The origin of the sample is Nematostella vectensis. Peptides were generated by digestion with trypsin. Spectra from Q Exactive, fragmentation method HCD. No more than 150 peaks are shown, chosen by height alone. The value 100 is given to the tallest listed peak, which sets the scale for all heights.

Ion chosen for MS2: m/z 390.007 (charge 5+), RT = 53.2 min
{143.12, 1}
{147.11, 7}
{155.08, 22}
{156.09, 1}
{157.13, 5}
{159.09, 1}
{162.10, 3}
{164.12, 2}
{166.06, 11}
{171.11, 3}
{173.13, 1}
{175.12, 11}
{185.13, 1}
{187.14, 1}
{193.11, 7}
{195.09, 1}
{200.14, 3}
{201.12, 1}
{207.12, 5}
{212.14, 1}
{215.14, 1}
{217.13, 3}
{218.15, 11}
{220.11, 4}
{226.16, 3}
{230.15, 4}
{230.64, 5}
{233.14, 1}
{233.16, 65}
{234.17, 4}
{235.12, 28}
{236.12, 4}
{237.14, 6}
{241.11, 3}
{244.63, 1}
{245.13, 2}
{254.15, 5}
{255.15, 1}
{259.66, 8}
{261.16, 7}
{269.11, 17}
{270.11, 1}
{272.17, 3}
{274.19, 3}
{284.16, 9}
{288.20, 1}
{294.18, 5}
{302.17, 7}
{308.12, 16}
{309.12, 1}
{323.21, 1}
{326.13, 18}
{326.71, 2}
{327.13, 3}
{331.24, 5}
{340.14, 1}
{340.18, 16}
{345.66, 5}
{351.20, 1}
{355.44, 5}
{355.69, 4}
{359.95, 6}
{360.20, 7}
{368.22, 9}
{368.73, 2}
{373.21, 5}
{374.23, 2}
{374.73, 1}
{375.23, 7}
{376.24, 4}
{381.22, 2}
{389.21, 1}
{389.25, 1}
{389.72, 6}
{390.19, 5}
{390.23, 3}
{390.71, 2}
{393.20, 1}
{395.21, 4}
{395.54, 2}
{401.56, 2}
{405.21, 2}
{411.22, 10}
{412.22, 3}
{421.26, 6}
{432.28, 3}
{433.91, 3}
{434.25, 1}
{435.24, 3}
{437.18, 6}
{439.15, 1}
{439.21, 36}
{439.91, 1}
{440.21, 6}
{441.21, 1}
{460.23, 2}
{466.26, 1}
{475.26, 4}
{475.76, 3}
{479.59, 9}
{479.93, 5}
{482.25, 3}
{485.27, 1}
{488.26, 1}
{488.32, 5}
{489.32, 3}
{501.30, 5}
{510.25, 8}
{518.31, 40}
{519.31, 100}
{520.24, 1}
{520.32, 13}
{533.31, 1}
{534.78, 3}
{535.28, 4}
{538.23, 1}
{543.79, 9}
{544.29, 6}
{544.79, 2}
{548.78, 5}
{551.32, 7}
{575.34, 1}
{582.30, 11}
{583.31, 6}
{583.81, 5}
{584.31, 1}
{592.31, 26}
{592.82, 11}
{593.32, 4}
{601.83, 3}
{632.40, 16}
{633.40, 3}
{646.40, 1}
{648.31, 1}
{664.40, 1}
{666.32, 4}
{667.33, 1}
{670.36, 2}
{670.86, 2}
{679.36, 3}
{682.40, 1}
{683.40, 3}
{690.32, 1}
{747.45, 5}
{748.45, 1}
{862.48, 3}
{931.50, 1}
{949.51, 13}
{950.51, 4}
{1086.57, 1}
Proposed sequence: HMGLAPGVPHSDTKPFVR, 99%
Elemental formula: C87H136N26O23S | Calculated monoisotopic mass: 1944.9992 Da | From protein: Large ribosomal subunit protein uL15/eL18 domain-containing protein (NEMVEDRAFT_v1g236404, A7RJH9) | Position in protein: 151-168 | Residues whose order the peaks leave open: H1-M2, G7-V8
Assigned peaks:
m/z 175.12: y1
m/z 274.19: y2
m/z 421.26: y3
m/z 518.31: y4
m/z 259.66: y4++
m/z 646.40: y5
m/z 747.45: y6
m/z 374.23: y6++
m/z 862.48: y7
m/z 949.51: y8
m/z 475.26: y8++
m/z 1086.57: y9
m/z 543.79: y9++
m/z 592.31: y10++
m/z 395.21: y10+++
m/z 670.36: y12++
m/z 479.59: y13+++
m/z 269.11: b2
m/z 326.13: b3
m/z 439.21: b4
m/z 220.11: b4++
m/z 510.25: b5
m/z 931.50: y8-H2O
m/z 534.78: y9-H2O++
m/z 583.31: y10-H2O++
m/z 308.12: b3-H2O
m/z 241.11: a2
m/z 411.22: a4
m/z 482.25: a5
m/z 254.15: int PGV
m/z 351.20: int PGVP
m/z 437.18: int PHSD
m/z 488.26: int PGVPH
m/z 538.23: int PHSDT
m/z 666.32: int PHSDTK
m/z 255.15: int PGV isotope
m/z 270.11: b2 isotope
m/z 309.12: b3-H2O isotope
m/z 327.13: b3 isotope
m/z 374.73: y6++ isotope
m/z 395.54: y10+++ isotope
m/z 412.22: a4 isotope
m/z 475.76: y8++ isotope
m/z 479.93: y13+++ isotope
m/z 544.29: y9++ isotope
m/z 544.79: y9++ 2nd isotope
m/z 583.81: y10-H2O++ isotope
m/z 592.82: y10++ isotope
m/z 593.32: y10++ 2nd isotope
m/z 670.86: y12++ isotope
m/z 748.45: y6 isotope
m/z 950.51: y8 isotope